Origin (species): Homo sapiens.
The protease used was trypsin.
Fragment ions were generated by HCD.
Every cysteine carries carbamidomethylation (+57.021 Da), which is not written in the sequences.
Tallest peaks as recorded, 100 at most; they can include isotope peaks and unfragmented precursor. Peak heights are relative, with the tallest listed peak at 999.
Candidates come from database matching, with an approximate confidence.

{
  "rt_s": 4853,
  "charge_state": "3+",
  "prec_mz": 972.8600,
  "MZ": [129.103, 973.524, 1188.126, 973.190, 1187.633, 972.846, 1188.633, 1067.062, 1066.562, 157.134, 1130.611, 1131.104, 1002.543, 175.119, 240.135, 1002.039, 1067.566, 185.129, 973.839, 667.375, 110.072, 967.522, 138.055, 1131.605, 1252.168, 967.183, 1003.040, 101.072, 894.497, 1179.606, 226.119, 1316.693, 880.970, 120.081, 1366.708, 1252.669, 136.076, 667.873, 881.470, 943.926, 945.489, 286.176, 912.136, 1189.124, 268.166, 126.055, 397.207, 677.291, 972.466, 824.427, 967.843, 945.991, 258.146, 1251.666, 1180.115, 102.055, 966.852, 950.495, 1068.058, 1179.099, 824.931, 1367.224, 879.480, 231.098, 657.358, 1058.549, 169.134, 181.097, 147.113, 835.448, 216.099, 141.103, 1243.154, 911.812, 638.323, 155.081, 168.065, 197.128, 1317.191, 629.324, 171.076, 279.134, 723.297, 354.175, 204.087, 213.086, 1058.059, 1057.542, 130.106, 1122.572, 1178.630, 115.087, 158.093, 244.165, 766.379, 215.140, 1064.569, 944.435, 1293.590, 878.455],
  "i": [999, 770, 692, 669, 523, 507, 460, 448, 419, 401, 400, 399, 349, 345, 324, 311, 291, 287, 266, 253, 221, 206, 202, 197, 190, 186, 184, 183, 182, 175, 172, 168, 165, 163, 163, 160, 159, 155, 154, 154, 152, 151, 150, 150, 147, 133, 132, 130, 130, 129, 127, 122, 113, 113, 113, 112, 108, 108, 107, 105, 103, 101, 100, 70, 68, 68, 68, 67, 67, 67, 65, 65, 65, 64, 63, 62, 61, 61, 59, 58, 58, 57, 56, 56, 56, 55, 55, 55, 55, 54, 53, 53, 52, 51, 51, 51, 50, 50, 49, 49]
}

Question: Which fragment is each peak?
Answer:
mz,ion
101.072,Imm-Q
102.055,Imm-E
120.081,Imm-F
157.134,a2
158.093,y1-NH3
175.119,y1
185.129,b2
197.128,LT-H2O internal
213.086,TE-H2O internal
215.140,LT internal
216.099,QS internal
231.098,TE internal
240.135,EK-H2O internal
258.146,EK internal
268.166,b3-H2O
286.176,b3
397.207,b4-H2O
638.323,y5
657.358,b6
667.375,y11++
667.873,y11++ 13C
766.379,y6
824.427,y14++
824.931,y14++ 13C
879.480,y7
880.970,y15++
881.470,y15++ 13C
945.489,y16++
945.991,y16++ 13C
950.495,y8
966.852,p-H2O+++
967.183,p-H2O+++ 13C
967.522,p-H2O+++ 13C2
1002.039,y17++
1002.543,y17++ 13C
1003.040,y17++ 13C2
1057.542,y18-H2O++
1058.059,y18-NH3++
1066.562,y18++
1067.062,y18++ 13C
1067.566,y18++ 13C2
1068.058,y18++ 13C3
1130.611,y19++
1131.104,y19++ 13C
1131.605,y19++ 13C2
1178.630,y20-H2O++
1179.099,y20-NH3++
1179.606,y20-NH3++ 13C
1180.115,y20-NH3++ 13C2
1187.633,y20++
1188.126,y20++ 13C
1188.633,y20++ 13C2
1243.154,y21-NH3++
1251.666,y21++
1252.168,y21++ 13C
1252.669,y21++ 13C2
1316.693,y11-NH3
1366.708,y23++

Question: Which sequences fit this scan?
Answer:
* ALTEKNKELEIAQDRNIAIQSQFTR 99%

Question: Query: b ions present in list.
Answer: b2, b3 and b6.

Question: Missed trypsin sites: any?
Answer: No cut occurred after K5, K7 and R15, so the count is 3.

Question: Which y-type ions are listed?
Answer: y1, y5, y6, y7, y8, y11, y14, y15, y16, y17, y18, y19, y20, y21 and y23.